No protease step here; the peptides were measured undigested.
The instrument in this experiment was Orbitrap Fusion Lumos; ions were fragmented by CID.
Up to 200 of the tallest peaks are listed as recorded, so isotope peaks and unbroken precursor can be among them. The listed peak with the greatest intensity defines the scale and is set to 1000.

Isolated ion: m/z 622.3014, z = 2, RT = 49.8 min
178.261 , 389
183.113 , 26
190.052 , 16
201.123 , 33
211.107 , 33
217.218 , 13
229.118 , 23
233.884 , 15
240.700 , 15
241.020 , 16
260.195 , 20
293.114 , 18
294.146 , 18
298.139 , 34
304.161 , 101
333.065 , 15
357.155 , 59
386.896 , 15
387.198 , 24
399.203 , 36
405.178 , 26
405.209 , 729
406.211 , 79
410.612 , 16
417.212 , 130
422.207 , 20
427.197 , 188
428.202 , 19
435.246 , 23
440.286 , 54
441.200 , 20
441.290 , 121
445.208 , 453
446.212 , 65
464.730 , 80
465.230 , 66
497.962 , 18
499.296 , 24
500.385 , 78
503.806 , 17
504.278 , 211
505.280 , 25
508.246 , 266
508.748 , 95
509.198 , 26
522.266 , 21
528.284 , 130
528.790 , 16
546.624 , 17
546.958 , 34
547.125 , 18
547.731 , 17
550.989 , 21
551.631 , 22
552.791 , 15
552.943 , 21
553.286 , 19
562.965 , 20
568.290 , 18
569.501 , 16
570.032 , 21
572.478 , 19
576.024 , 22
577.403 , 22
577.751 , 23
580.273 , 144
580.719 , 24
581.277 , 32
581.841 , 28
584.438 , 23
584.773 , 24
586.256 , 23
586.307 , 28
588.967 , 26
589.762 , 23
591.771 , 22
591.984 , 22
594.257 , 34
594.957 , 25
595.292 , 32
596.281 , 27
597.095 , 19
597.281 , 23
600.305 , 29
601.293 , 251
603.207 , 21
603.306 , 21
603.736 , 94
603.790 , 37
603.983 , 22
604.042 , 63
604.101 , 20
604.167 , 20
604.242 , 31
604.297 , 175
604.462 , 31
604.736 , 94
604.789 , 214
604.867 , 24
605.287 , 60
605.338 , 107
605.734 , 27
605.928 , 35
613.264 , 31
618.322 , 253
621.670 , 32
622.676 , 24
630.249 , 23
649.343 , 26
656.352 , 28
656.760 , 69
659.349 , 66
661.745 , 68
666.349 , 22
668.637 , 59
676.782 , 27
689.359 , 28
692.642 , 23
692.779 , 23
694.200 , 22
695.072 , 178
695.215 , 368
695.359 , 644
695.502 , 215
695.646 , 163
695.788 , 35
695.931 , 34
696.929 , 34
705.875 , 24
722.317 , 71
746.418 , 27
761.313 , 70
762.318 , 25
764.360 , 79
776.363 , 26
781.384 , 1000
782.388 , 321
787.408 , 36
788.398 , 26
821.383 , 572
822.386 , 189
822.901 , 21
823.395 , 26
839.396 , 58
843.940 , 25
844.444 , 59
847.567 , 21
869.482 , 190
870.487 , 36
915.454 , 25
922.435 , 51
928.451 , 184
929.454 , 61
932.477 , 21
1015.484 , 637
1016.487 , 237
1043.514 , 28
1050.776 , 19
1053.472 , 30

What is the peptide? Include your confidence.
EVSFYNVTER
Probability: 0.99
Could also be: none found

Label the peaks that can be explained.
201.123 = a_2 | 211.107 = b_2-H2O | 229.118 = b_2 | 298.139 = b_3-H2O | 304.161 = y_2 | 387.198 = y_3-H2O | 405.209 = y_3 | 406.211 = y_3 13C | 445.208 = b_4-H2O | 446.212 = b_4-H2O 13C | 464.730 = y_7(2+) | 465.230 = y_7(2+) 13C | 504.278 = y_4 | 505.280 = y_4 13C | 508.246 = y_8(2+) | 508.748 = y_8(2+) 13C | 600.305 = y_5-H2O | 601.293 = y_5-NH3 | 618.322 = y_5 | 722.317 = b_6-H2O | 764.360 = y_6-NH3 | 781.384 = y_6 | 782.388 = y_6 13C | 821.383 = b_7-H2O | 822.386 = b_7-H2O 13C | 823.395 = b_7-H2O 13C2 | 839.396 = b_7 | 922.435 = b_8-H2O | 928.451 = y_7 | 929.454 = y_7 13C | 1015.484 = y_8 | 1016.487 = y_8 13C

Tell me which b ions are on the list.
b2 and b7.

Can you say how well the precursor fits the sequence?
A theoretical m/z of 622.3013 puts the error at +0.1 ppm.

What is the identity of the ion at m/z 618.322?
m/z: 618.322 | Ion: y_5 | Description: the last 5 residues (NVTER), charge 1+